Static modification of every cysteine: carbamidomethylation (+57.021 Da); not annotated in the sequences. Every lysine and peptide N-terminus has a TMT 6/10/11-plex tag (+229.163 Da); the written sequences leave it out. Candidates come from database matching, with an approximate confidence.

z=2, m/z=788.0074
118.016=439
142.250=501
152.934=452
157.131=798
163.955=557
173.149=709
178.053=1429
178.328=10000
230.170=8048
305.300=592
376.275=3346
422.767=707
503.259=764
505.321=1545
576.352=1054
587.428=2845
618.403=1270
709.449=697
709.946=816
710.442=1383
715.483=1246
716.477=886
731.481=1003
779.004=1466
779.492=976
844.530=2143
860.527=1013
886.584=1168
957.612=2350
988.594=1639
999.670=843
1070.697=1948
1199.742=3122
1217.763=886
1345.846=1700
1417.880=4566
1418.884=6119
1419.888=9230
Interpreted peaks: 376.275: y1 +K; 505.321: y2 +E; 618.403: y3 +L; 731.481: y4 +I; 860.527: y5 +E; 988.594: y6 +Q; 587.428: b1 +K; 715.483: b2 +Q; 844.530: b3 +E; 957.612: b4 +I; 1070.697: b5 +L; 1199.742: b6 +E; 779.004: parent-H2O++; 779.492: parent-NH3++; 230.170: intact tag
Sequence: KQEILEK
Confidence: 99%
Alternative assignments: none
Precursor mass error: -0.6 ppm
Explained intensity: 42%
Order not shown by the fragments: none

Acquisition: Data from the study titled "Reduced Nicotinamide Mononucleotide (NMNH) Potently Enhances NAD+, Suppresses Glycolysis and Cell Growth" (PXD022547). The sample material stems from Homo sapiens. Sample details: material: cultured cells. The digestion used trypsin. The peptide ions were fragmented by HCD; the mass spectrometer was Orbitrap Fusion Lumos.